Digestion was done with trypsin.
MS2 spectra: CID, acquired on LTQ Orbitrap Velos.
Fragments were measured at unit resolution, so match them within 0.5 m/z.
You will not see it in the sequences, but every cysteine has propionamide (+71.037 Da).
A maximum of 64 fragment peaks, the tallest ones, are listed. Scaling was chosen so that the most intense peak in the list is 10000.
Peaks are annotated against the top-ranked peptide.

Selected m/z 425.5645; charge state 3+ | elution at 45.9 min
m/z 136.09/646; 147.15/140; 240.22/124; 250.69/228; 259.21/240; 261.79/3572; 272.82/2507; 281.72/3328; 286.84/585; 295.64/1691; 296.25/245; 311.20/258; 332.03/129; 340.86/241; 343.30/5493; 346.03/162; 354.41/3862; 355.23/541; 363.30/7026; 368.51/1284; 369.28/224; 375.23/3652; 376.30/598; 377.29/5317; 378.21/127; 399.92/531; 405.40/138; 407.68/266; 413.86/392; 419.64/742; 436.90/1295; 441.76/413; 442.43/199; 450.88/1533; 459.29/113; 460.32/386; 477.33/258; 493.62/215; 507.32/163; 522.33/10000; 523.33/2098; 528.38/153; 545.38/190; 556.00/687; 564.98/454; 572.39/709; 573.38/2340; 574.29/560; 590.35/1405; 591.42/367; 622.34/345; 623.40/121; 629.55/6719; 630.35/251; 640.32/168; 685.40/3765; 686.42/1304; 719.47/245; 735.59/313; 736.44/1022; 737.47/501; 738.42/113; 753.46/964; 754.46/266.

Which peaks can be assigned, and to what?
[(375.23, "y3 +IDK"), (522.33, "y4 +F"), (261.79, "y4^2"), (685.40, "y5 +Y"), (343.30, "y5^2"), (399.92, "y6^2 +L"), (477.33, "b4"), (590.35, "b5 +L"), (295.64, "b5^2"), (753.46, "b6 +Y"), (377.29, "b6^2"), (450.88, "b7^2 +F"), (460.32, "b4-17"), (572.39, "b5-18"), (736.44, "b6-17"), (368.51, "b6-18^2"), (136.09, "Imm-Y"), (376.30, "y3 M+1"), (523.33, "y4 M+1"), (591.42, "b5 M+1"), (686.42, "y5 M+1"), (737.47, "b6-17 M+1"), (754.46, "b6 M+1")]

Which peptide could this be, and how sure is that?
1. QKGYLYFIDK [99%]